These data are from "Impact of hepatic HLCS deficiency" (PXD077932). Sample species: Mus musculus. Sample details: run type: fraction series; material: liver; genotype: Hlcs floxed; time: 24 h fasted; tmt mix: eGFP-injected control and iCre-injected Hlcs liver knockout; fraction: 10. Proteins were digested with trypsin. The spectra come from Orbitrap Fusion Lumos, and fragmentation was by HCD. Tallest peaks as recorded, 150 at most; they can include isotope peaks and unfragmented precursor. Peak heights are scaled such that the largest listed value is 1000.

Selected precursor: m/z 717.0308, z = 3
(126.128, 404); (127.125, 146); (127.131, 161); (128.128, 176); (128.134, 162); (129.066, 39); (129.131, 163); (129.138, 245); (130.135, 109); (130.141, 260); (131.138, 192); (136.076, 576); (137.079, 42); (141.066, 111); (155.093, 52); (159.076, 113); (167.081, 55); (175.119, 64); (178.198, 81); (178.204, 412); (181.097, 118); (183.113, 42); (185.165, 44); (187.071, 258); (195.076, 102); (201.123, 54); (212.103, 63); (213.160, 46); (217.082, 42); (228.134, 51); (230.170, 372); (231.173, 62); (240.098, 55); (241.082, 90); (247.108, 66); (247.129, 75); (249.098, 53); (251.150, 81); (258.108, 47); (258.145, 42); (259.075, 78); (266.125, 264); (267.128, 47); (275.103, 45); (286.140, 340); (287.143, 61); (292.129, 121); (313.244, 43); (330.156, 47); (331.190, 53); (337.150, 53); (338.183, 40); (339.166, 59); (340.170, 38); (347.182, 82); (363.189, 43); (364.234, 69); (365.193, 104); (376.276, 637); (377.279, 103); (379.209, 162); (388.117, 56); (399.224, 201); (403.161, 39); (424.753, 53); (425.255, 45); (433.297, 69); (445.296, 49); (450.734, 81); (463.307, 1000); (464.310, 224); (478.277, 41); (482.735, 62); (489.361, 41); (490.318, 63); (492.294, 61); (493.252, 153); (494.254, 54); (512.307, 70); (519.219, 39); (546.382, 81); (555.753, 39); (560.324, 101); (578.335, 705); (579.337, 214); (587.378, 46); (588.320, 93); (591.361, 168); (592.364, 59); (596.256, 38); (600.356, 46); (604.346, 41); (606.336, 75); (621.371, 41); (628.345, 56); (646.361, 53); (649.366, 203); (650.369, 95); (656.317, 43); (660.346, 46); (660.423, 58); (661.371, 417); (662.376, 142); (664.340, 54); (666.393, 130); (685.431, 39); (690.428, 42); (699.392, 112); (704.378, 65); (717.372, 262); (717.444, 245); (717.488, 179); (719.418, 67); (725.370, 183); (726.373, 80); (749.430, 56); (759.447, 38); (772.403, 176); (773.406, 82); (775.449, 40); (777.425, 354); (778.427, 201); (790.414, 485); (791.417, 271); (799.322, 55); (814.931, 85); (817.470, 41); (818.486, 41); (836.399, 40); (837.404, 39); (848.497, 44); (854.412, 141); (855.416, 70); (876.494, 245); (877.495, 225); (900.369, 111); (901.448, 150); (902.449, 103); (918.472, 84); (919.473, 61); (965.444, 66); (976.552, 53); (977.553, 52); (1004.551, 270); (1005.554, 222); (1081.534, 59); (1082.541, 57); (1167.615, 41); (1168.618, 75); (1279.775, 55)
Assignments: 126.128 reporter ion, 127.125 reporter ion, 127.131 reporter ion, 128.128 reporter ion, 128.134 reporter ion, 129.131 reporter ion, 129.138 reporter ion, 130.135 reporter ion, 130.141 reporter ion, 131.138 reporter ion, 136.076 Imm-Y, 137.079 Imm-Y isotope, 159.076 a2, 185.165 int(VL-CO), 187.071 b2, 213.160 int(VL), 228.134 int(QV), 230.170 cleaved tag, 231.173 cleaved tag isotope, 240.098 int(QE-H2O), 251.150 int(IH), 258.108 int(QE), 258.145 a3, 266.125 int(HQ), 267.128 int(HQ) isotope, 286.140 b3, 287.143 b3 isotope, 292.129 int(QY), 331.190 y4-CH4SO++, 363.189 y4++, 364.234 int(LIH), 365.193 int(HQV), 376.276 y1, 377.279 y1 isotope, 379.209 int(IHQ), 399.224 b4, 445.296 y2-H2O, 463.307 y2, 464.310 y2 isotope, 478.277 int(IHQV), 482.735 y6-H2O++, 492.294 int(LIHQ), 493.252 int(HQVQ), 494.254 int(HQVQ) isotope, 512.307 b5, 560.324 y3-H2O, 578.335 y3, 579.337 y3 isotope, 621.371 a6, 649.366 b6, 650.369 b6 isotope, 661.371 y4-CH4SO, 662.376 y4-CH4SO isotope, 725.370 y4, 726.373 y4 isotope, 749.430 a7, 777.425 b7, 778.427 b7 isotope, 790.414 y5-CH4SO, 791.417 y5-CH4SO isotope, 836.399 y5-H2O, 837.404 y5-H2O isotope, 848.497 a8, 854.412 y5, 855.416 y5 isotope, 876.494 b8, 877.495 b8 isotope, 918.472 y6-CH4SO, 919.473 y6-CH4SO isotope, 965.444 y6-NH3, 976.552 a9, 977.553 a9 isotope, 1004.551 b9, 1005.554 b9 isotope, 1081.534 y7-CH4SO, 1082.541 y7-CH4SO isotope, 1167.615 b10
First choice: GEVLIHQVQYQEM(ox)DSK(tmt)
Estimated confidence: near certain, 99%
Could also be: none in contention
Modifications: oxidation on M13 and a TMT 6/10/11-plex tag on K16 | Molecular formula: C90[13C]4H150N23[15N]O31S | Error: -0.9 ppm | Explained intensity: 70%